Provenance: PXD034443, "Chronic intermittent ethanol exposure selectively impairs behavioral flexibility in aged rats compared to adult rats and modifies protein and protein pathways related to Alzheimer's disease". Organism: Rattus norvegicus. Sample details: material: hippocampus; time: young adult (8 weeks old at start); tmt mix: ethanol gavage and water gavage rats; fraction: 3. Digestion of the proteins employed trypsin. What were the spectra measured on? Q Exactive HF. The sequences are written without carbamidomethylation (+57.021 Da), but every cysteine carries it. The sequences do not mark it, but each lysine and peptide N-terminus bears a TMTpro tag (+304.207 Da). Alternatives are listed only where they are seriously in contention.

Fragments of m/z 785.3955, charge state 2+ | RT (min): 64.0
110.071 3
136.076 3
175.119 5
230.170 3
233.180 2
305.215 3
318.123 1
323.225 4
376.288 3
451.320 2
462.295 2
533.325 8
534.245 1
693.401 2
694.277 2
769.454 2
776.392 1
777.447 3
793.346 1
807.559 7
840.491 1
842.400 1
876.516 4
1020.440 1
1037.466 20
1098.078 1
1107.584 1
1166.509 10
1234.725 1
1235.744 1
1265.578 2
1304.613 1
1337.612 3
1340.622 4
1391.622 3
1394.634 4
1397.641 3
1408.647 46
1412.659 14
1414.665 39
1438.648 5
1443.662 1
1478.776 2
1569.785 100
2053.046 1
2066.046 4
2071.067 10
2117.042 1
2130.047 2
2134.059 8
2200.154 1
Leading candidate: VEPFVCAQCR
Certainty: confident, 99%
Modified residues: only the fixed ones; Calculated monoisotopic mass: 1568.7764 Da; Precursor error: +0.0 ppm; Cleavages seen: 7 of 9; Protein: GATA zinc finger domain containing 2B (Gatad2b, A0A0G2JZR6); Taxon: Rattus norvegicus; Stretches of unproven order: P3-F4, Q8-C9
Peak labels: 175.119 (y1+), 305.215 (intact tag), 318.123 (y2-NH3+), 376.288 (a1+), 533.325 (b2+), 534.245 (y4+), 694.277 (y5+), 776.392 (precursor-H2O++), 777.447 (b4+), 793.346 (y6+), 876.516 (b5+), 1020.440 (y8-NH3+), 1037.466 (y8+), 1107.584 (b7+), 1166.509 (y9+), 1569.785 (precursor+)